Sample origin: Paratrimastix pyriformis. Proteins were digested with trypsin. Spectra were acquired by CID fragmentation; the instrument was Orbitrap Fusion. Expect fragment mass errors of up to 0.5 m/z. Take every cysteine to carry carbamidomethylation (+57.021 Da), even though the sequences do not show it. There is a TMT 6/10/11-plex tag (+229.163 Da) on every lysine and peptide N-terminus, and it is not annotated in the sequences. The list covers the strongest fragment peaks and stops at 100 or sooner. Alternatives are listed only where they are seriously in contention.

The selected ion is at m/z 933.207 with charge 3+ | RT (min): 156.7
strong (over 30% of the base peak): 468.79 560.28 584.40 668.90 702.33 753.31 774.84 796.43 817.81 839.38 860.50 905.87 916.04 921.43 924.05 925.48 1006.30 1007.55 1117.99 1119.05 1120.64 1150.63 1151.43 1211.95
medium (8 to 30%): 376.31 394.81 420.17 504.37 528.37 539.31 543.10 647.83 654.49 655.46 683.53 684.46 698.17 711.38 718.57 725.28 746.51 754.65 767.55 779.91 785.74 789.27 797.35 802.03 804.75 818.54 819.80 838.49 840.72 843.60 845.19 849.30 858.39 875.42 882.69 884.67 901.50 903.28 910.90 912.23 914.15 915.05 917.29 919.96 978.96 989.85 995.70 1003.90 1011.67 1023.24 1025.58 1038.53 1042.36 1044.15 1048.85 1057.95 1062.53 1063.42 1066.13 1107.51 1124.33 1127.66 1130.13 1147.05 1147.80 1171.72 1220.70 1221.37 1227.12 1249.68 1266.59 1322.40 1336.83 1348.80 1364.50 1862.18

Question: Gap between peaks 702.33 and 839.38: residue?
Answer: The gap comes to 137.05. The residue that fits is histidine (H), residue mass 137.06.

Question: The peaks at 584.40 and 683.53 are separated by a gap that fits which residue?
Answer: gap=99.13; residue=valine (V); residue mass=99.07

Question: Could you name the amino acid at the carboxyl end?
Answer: K = lysine.

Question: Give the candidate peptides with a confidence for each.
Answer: QLIVIEPQWLVEIAPHYYK, probability 99%

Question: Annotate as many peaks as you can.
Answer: y1 at 376.31, y4^2 at 420.17, y5^2 at 468.79, y6^2 at 504.37, y2 at 539.31, b3 at 584.40, b9^2 at 668.90, b4 at 683.53, y3 at 702.33, b10^2 at 725.28, b11^2 at 774.84, b5 at 796.43, b5+i at 797.35, y4 at 839.38, b6 at 925.48, y6 at 1007.55, b16^2 at 1048.85, y15^2 at 1057.95, y16^2 at 1107.51, y7 at 1120.64, b17^2 at 1130.13, b8 at 1150.63, b18^2 at 1211.95, y18^2 at 1220.70, y8 at 1249.68, b9 at 1336.83, y9 at 1348.80, b14 at 1862.18

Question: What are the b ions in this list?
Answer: b3, b4, b5, b6, b8, b9, b10, b11, b14, b16, b17 and b18.

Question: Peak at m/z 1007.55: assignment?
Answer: The peak at m/z 1007.55 comes from y6, that is, the last 6 residues (APHYYK), charge 1+.

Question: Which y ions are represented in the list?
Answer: y1, y2, y3, y4, y5, y6, y7, y8, y9, y15, y16 and y18.